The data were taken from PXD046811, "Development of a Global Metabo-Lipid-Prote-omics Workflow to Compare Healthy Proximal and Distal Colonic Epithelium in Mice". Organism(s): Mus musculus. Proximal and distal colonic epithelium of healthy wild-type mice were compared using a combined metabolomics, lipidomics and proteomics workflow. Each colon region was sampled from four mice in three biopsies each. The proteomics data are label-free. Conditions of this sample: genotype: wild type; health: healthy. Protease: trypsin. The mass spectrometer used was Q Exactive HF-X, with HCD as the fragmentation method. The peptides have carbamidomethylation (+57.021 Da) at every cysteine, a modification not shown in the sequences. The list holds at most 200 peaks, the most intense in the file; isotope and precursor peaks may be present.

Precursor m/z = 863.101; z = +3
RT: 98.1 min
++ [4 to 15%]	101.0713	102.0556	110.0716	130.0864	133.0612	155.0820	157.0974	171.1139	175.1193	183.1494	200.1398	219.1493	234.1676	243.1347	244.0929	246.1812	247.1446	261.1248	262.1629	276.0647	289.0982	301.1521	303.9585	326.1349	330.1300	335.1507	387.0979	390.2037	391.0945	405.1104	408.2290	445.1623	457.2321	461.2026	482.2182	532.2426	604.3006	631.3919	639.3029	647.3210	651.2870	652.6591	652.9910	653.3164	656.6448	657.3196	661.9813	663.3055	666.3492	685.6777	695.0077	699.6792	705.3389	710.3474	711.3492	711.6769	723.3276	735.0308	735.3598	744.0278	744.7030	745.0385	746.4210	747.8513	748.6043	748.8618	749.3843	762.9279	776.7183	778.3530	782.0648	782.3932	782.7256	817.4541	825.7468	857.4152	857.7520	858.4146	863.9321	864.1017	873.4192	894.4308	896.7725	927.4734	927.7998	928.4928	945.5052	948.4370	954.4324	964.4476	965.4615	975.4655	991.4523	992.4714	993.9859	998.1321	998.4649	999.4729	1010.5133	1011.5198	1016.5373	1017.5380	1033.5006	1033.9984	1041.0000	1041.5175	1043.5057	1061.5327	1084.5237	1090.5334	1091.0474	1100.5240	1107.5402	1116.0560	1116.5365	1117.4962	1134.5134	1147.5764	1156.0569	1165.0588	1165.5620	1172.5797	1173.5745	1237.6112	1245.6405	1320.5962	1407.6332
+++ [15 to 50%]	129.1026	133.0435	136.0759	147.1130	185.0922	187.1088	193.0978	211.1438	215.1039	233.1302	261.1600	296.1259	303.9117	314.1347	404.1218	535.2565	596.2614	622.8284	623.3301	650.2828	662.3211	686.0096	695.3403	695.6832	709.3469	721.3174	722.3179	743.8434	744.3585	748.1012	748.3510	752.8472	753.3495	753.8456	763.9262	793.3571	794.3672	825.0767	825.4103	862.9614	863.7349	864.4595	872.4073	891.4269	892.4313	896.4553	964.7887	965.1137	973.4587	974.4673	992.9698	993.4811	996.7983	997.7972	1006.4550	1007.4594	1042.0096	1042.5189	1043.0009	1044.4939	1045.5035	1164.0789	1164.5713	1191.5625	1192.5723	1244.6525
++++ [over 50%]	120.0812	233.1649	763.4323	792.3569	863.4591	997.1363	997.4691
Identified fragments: 147.1130 [y1], 631.3919 [y5], 746.4210 [y6], 817.4541 [y7], 945.5052 [y8], 1016.5373 [y9], 1147.5764 [y10], 1244.6525 [y11], 622.8284 [y11 2+], 666.3492 [y12 2+], 1041.0000 [y18 2+], 1090.5334 [y19 2+], 1164.0789 [y20 2+], 261.1600 [b2], 408.2290 [b3], 129.1026 [y1-H2O], 130.0864 [y1-NH3], 928.4928 [y8-NH3], 233.1649 [a2], 857.4152 [prec-NH3 3+], 101.0713 [imm(Q)], 120.0812 [imm(F)], 234.1676 [a2 isotope], 262.1629 [b2 isotope], 623.3301 [y11 2+ isotope], 857.7520 [prec-NH3 3+ isotope], 1017.5380 [y9 isotope], 1164.5713 [y20 2+ isotope]
ID: FLFVDKNFMNSPMAQADWVAKK - fairly high
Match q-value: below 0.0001; Organism: Mus musculus
Looks chimeric with: GYPSEFATYLNFCR, charge 2, m/z 862.89; its peaks: 175.1193 [y1], 335.1507 [y2], 482.2182 [y3], 596.2614 [y4], 709.3469 [y5], 872.4073 [y6], 973.4587 [y7], 1044.4939 [y8], 1191.5625 [y9], 1407.6332 [y11]